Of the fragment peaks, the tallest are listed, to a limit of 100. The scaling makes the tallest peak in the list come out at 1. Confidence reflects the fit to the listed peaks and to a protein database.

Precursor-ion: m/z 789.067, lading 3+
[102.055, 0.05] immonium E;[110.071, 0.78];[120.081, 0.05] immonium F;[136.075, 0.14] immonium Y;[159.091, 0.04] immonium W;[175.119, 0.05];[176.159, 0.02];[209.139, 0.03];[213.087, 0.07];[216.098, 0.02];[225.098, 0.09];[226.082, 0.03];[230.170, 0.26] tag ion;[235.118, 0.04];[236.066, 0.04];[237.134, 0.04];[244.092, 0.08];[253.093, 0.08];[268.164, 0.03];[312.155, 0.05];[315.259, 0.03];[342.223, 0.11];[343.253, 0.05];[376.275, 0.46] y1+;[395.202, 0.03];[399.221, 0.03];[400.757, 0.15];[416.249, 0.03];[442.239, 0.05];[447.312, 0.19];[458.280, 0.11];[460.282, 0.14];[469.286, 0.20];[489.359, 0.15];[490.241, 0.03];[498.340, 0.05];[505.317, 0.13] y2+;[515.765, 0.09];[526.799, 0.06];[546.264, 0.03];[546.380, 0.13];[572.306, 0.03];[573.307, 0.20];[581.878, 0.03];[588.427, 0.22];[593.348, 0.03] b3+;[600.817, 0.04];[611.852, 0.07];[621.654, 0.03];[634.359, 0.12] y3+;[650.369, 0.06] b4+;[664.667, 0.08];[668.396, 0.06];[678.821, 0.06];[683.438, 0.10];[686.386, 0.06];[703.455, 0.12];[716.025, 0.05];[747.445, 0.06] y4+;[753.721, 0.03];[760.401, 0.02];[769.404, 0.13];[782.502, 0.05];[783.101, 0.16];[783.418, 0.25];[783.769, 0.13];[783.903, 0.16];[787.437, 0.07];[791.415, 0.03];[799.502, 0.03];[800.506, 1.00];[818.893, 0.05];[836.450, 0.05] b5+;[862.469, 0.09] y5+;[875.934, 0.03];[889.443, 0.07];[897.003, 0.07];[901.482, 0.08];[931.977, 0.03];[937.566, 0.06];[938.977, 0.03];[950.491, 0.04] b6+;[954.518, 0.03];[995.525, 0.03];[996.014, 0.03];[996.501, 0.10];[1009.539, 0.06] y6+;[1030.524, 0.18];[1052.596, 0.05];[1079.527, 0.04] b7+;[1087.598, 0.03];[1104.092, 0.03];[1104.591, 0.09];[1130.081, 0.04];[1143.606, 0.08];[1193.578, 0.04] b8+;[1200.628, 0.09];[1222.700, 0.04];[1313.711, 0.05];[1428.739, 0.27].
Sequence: (tmt)-YISGWNENYFDLEEK(tmt)
Probability correct: 0.90
Matched intensity: 18% | Order not shown by the fragments: Y1-S3

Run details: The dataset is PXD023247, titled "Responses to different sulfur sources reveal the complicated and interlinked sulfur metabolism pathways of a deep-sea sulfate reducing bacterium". Taxonomy: Oceanidesulfovibrio marinus. A sulfate-reducing bacterium isolated from deep-sea cold seep sediment was grown in sulfate-reducing medium with different added sulfur sources (sulfate, thiosulfate, sulfite, sulfide) or incubated in situ at a cold seep versus the laboratory, and its proteome was compared by TMT-labelled quantitative proteomics. The runs are high-pH reverse-phase fractions of a pooled TMT-labelled peptide mixture. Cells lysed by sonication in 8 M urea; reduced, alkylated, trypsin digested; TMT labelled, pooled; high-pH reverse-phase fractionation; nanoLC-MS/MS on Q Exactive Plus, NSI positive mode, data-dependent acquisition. Sample conditions: run type: fraction series; strain: CS1; material: cells. Digestion of the proteins employed trypsin. Tandem mass spectra were obtained on Q Exactive Plus by means of HCD fragmentation.